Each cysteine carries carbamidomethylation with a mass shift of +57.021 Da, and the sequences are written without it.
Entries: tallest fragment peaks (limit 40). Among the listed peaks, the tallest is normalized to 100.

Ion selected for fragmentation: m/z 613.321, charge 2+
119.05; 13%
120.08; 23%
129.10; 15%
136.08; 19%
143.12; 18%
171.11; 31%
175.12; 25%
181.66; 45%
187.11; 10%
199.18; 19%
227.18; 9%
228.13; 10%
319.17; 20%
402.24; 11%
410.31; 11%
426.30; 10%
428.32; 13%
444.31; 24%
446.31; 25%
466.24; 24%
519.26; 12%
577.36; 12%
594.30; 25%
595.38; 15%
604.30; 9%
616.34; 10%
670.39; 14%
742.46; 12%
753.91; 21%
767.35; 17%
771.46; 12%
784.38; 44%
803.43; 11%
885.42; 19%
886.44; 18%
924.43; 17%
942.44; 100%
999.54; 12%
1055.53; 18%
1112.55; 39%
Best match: IGLGTW[Trp->Kynurenin]QFGSR 90%
Formula: C55H84N16O16
Matched intensity: 55%
Bond coverage: 9 of 10
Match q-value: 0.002
Precursor neutral mass: 1224.627 Da
Residues whose order the peaks leave open: G9-S10
Annotated peaks:
120.08,F immonium
143.12,a2
171.11,b2
175.12,y1
228.13,int. GLG
319.17,y3
466.24,y4
519.26,y9-H2O²⁺
594.30,y5
604.30,prec-H2O²⁺
767.35,y6-NH3
784.38,y6
885.42,y7
924.43,y8-H2O
942.44,y8
1055.53,y9
1112.55,y10

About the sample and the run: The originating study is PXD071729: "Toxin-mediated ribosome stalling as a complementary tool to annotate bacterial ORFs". Organism of origin: Mycobacterium tuberculosis H37Rv. Protease used: trypsin. The peptides were measured on Orbitrap Eclipse.